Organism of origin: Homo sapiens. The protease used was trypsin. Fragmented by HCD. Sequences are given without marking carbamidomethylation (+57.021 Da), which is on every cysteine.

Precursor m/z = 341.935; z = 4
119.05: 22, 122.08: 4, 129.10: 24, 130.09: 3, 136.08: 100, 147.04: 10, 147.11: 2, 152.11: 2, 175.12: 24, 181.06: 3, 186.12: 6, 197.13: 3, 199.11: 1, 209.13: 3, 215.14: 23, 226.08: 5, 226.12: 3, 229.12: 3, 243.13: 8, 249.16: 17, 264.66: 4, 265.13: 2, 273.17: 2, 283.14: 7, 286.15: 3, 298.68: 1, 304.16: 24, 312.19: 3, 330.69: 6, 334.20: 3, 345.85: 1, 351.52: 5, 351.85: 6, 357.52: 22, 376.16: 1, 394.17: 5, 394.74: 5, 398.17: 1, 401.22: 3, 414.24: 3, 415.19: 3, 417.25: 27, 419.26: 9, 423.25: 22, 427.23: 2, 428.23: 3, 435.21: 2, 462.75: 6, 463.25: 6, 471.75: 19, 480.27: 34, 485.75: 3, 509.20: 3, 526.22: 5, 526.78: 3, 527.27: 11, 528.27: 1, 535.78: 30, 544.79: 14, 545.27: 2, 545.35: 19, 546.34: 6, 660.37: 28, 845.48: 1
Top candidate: YLENGKDKLER
Certainty: 99%
Mods: none; Cleavages seen: 10 of 10; From protein: HLA class I histocompatibility antigen, B alpha chain (HLA-B, P01889); Taxon: Homo sapiens; Residues whose order the peaks leave open: none
Matched peaks: immonium Y at 136.08 | y(1) at 175.12 | int. GK at 186.12 | y(3)(2+) at 209.13 | int. LE-CO at 215.14 | int. LE at 243.13 | a(2) at 249.16 | y(4)-NH3(2+) at 264.66 | y(4)(2+) at 273.17 | y(2)-H2O at 286.15 | y(2) at 304.16 | y(5)(2+) at 330.69 | y(6)(2+) at 394.74 | y(10)(3+) at 401.22 | y(7)-H2O(2+) at 414.24 | int. NGKD at 415.19 | y(3) at 417.25 | y(7)(2+) at 423.25 | y(8)-NH3(2+) at 471.75 | y(8)(2+) at 480.27 | y(9)-H2O(2+) at 535.78 | y(9)(2+) at 544.79 | y(5) at 660.37 | y(7) at 845.48